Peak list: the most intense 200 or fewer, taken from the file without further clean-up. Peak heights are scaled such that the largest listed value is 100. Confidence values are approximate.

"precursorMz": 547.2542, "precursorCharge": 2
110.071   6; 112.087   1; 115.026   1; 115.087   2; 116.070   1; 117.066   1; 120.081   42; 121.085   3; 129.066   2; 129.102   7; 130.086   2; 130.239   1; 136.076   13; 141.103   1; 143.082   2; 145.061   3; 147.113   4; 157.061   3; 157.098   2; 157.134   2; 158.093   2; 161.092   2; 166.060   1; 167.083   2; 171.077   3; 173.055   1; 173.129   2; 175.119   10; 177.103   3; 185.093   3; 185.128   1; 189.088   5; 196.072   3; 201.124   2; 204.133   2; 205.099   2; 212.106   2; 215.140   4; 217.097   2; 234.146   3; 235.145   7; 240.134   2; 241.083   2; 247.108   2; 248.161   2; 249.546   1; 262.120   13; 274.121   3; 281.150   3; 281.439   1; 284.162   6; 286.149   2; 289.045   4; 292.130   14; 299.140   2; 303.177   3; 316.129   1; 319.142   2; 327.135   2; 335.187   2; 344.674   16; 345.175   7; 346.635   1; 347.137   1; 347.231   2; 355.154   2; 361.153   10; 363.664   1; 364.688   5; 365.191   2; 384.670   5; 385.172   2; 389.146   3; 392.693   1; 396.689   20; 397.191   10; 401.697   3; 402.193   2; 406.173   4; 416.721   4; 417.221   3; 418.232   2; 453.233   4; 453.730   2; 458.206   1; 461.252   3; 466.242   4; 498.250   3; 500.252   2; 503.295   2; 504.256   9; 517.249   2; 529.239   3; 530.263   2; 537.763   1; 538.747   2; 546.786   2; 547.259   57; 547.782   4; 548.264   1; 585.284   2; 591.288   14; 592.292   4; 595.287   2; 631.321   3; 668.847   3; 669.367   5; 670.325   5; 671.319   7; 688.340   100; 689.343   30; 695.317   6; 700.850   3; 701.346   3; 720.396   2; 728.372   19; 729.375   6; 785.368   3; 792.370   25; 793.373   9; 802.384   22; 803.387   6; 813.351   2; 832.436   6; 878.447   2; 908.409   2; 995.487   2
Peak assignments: 112.087 immonium R-NH3, 117.066 a2, 120.081 immonium F, 121.085 immonium F iso1, 145.061 b2, 157.098 internal PS-CO, 158.093 y1-NH3, 167.083 internal PS-H2O, 175.119 y1, 177.103 internal GF-CO, 185.093 internal PS, 205.099 internal GF, 212.106 internal NP, 262.120 internal FN, 274.121 b3-H2O, 286.149 y2-NH3, 292.130 b3, 303.177 y2, 319.142 internal GFN, 344.674 y6++, 345.175 y6++ iso1, 389.146 b4-NH3, 392.693 y7-H2O++, 401.697 y7++, 406.173 b4, 504.256 y4, 538.747 p-NH3++, 547.259 p++, 591.288 y5, 592.292 y5 iso1, 670.325 y6-H2O, 671.319 y6-NH3, 688.340 y6, 689.343 y6 iso1, 802.384 y7, 803.387 y7 iso1
Best candidate: SGFNPSSNQR
Est. probability: 99%
PTMs: none; Elemental formula: C44H68N16O17; Matched intensity: 55%; Bonds covered: 7 of 9; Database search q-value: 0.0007; Protein: LD23647p (Dmel\CG5787, Q9VK59); Observed mass: 1092.494 Da; Order not shown by the fragments: S1-G2, S7-N8

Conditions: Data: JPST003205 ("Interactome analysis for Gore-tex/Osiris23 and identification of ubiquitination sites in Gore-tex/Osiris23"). The sample comes from Drosophila melanogaster. Cleavage enzyme: trypsin.